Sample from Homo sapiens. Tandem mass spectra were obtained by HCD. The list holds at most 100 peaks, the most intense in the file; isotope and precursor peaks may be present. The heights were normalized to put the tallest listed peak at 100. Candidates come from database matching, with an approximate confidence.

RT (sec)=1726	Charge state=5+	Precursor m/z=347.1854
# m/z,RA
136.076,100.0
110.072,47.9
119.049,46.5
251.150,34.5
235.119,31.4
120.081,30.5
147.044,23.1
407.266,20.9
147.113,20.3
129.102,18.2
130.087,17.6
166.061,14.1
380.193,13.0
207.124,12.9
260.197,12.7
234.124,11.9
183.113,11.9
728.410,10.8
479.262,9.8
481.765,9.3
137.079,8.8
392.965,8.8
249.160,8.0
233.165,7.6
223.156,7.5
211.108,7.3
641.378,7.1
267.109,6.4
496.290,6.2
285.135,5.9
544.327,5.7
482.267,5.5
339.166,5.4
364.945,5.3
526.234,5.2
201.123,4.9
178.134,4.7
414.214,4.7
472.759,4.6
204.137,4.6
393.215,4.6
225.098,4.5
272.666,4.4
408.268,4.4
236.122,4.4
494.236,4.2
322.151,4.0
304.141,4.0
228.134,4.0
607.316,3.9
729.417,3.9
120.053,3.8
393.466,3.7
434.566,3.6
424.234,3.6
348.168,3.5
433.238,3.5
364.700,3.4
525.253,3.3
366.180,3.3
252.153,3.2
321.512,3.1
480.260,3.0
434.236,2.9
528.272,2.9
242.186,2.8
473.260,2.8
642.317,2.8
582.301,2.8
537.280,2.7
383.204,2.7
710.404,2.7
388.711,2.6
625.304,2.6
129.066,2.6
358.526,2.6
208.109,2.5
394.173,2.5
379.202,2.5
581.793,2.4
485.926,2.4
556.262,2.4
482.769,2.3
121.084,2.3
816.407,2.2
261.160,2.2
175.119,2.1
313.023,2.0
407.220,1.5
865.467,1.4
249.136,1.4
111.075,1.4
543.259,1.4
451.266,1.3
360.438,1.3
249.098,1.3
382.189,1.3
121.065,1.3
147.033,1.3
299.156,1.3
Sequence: YLHEVQPHSPHFLK
Confidence in the match: 99%
Close rivals: none found
Formula: C82H118N22O20
Precursor mass error: +0.8 ppm
Share of listed intensity explained: 70%
Source protein: KN motif and ankyrin repeat domain-containing protein 4 (KANK4, Q5T7N3)
Protein positions: 801-814
Residues the ladder does not order: Y1-L2, V5-Q6
Annotation: 136.08 imm Y | 110.07 imm H | 251.15 int(LH) | 235.12 int(PH) | 120.08 imm F | 407.27 y3+ | 147.11 y1+ | 129.10 y1-H2O+ | 130.09 y1-NH3+ | 380.19 int(LHE) | 207.12 int(PH-CO) | 260.20 y2+ | 728.41 y6+ | 479.26 int(LHEV) | 481.77 y8++ | 137.08 imm Y iso1 | 249.16 a2+ | 233.17 int(FL-CO) | 223.16 int(LH-CO) | 641.38 y5+ | 267.11 int(HE) | 285.14 int(HF) | 544.33 y4+ | 482.27 y8++ iso1 | 414.21 b3+ | 472.76 y8-H2O++ | 204.14 y3++ | 225.10 int(HS) | 272.67 y4++ | 408.27 y3+ iso1 | 236.12 int(PH) iso1 | 494.24 b8-NH3++ | 322.15 int(PHS) | 304.14 int(PHS-H2O) | 228.13 int(VQ) | 729.42 y6+ iso1 | 424.23 y7-H2O++ | 348.17 int(HEV-H2O) | 433.24 y7++ | 366.18 int(HEV) | 252.15 int(LH) iso1 | 321.51 y8+++ | 242.19 y2-H2O+ | 473.26 y8-H2O++ iso1 | 537.28 y9-NH3++ | 710.40 y6-H2O+ | 485.93 y12+++ | 556.26 int(PHSPH) | 482.77 y8++ iso2 | 121.08 imm F iso1 | 261.16 int(FL) | 865.47 y7+ | 111.08 imm H iso1 | 543.26 b4+ | 249.10 int(HE-H2O) | 382.19 int(PHF)